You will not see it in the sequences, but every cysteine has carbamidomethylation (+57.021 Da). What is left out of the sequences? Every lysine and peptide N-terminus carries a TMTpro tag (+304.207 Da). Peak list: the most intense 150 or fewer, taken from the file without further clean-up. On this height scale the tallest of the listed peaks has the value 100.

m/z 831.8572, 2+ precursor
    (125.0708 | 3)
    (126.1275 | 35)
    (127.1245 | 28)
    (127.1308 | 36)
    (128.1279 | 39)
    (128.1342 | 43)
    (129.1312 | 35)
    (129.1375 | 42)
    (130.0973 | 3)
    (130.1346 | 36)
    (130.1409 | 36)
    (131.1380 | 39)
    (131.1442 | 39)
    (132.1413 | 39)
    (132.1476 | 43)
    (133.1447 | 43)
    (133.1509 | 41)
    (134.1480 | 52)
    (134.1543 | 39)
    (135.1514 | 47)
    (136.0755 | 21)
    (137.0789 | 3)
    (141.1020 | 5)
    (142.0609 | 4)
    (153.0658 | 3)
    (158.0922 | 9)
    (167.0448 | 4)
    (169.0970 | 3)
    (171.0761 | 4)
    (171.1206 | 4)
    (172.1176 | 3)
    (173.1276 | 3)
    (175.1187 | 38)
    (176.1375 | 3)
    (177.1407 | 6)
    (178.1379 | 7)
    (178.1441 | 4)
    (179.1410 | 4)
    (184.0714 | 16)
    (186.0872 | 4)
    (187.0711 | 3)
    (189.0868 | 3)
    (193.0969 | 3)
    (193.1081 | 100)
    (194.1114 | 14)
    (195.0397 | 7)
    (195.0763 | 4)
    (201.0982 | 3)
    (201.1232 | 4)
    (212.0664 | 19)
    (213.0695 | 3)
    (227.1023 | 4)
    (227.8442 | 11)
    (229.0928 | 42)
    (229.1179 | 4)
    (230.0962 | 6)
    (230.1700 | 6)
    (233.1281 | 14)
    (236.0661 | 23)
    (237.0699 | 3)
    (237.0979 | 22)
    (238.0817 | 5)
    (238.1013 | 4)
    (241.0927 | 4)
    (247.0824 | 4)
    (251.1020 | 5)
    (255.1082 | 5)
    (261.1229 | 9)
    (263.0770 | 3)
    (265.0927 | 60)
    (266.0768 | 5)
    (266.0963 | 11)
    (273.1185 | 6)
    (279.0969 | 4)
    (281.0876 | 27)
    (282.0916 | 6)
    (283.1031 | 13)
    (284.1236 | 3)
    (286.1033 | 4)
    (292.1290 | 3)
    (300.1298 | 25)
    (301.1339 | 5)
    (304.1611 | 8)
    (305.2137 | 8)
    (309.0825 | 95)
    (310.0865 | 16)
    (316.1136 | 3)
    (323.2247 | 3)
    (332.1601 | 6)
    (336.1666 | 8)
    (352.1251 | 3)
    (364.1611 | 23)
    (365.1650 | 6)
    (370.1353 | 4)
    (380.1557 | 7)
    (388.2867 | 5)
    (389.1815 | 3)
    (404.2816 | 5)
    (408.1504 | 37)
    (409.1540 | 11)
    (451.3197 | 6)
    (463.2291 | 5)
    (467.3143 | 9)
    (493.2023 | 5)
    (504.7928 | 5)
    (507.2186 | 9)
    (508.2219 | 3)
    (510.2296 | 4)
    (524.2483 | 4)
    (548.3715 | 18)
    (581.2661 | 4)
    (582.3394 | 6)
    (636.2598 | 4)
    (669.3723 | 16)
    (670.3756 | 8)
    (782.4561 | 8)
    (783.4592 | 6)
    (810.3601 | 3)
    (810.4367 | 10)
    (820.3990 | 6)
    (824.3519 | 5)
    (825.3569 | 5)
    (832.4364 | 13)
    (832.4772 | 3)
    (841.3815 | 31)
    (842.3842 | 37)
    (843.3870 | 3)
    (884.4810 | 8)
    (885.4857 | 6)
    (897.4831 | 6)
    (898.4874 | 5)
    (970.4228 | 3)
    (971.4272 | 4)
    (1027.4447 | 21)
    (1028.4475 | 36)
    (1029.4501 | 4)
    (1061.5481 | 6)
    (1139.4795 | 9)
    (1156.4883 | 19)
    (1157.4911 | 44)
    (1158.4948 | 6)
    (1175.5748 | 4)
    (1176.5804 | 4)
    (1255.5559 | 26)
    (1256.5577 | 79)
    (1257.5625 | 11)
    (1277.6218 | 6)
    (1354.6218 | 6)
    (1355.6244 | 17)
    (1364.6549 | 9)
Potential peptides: not identified
Precursor neutral mass: 1661.700 Da

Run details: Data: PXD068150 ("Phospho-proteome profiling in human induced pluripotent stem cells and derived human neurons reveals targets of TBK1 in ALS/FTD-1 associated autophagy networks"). The origin of the sample is Homo sapiens. Sample conditions: method: TMTpro 18-plex, Orbitrap HCD MS2. The protease here was trypsin. MS2 fragmentation method: HCD.